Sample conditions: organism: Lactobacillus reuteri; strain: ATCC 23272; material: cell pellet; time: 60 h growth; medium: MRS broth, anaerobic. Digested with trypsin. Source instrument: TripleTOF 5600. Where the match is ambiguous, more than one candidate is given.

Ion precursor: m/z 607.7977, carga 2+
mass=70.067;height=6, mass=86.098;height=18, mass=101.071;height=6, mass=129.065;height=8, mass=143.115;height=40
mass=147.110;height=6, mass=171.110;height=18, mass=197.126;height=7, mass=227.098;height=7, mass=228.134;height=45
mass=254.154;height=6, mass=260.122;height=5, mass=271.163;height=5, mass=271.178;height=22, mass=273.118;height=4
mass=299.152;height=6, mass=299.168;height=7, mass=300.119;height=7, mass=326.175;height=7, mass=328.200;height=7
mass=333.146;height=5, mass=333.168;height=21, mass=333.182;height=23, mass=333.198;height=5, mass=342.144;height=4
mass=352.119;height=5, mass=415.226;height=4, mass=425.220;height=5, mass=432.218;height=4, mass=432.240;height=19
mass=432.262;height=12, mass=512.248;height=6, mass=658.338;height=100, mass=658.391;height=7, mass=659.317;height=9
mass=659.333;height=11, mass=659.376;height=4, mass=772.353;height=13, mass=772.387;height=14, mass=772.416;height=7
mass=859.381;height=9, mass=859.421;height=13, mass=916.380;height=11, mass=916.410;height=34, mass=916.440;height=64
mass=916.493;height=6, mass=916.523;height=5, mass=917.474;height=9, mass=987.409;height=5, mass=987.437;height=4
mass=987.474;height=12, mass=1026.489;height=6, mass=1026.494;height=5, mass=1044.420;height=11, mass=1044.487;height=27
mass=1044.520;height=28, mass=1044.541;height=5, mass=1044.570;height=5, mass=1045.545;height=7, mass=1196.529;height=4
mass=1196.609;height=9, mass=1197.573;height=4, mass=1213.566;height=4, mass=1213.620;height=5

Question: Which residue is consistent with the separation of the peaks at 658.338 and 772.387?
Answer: Gap of 114.049 observed, consistent with residue mass 114.043 for asparagine (N).

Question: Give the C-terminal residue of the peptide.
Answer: K, lysine.

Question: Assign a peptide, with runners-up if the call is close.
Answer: GLGAGSNPEVGEK
P(correct): 99%

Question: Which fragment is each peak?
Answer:
y6	658.338
y9	916.440
b3	228.134
a2	143.115
y11	1044.487
y3	333.182
a4	271.178
y4	432.240
b2	171.110
L/I immonium	86.098
y7	772.387
y8	859.421
y10	987.474
y6 iso1	659.333
internal GA	129.065
b4	299.168
internal PE	227.098
internal PEV	326.175
P immonium	70.067
y1	147.110
y11-H2O	1026.489
internal GA-CO	101.071
b6-H2O	425.220
internal GAGS	273.118
y4-NH3	415.226

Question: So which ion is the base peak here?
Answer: What appears at m/z 658.338 is y6, namely the last 6 residues (PEVGEK), charge 1+.

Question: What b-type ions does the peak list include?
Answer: b2, b3 and b4.

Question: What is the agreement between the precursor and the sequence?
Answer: We calculate m/z 607.8042, so the error is -10.7 ppm.

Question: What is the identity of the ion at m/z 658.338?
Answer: m/z 658.338 is identified as y6, representing the last 6 residues (PEVGEK), charge 1+.